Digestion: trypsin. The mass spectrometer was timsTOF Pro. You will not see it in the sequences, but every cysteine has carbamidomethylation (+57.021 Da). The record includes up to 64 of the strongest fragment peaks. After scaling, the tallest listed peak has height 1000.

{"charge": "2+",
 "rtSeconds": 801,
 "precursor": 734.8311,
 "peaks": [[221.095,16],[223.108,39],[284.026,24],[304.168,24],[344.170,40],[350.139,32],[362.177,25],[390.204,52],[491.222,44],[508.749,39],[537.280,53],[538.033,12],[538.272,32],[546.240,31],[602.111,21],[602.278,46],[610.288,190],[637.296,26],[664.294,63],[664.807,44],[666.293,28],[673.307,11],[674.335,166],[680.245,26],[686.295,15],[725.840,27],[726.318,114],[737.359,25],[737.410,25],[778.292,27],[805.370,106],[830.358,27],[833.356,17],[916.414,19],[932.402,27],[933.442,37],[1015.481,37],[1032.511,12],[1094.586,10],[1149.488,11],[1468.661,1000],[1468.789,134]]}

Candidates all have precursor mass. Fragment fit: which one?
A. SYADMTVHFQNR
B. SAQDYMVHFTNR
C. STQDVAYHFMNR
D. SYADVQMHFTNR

The answer is D.

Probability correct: 99%
What each peak is: parent+ at 1468.66; y5+ at 674.34; parent-NH3++ at 726.32; y6+ at 805.37; b6+ at 664.29; y4+ at 537.28; y3+ at 390.20; a2+ at 223.11; y7+ at 933.44; y8-NH3+ at 1015.48; parent-H2O++ at 725.84; b7-NH3+ at 778.29; b8+ at 932.40; y7-NH3+ at 916.41; y8+ at 1032.51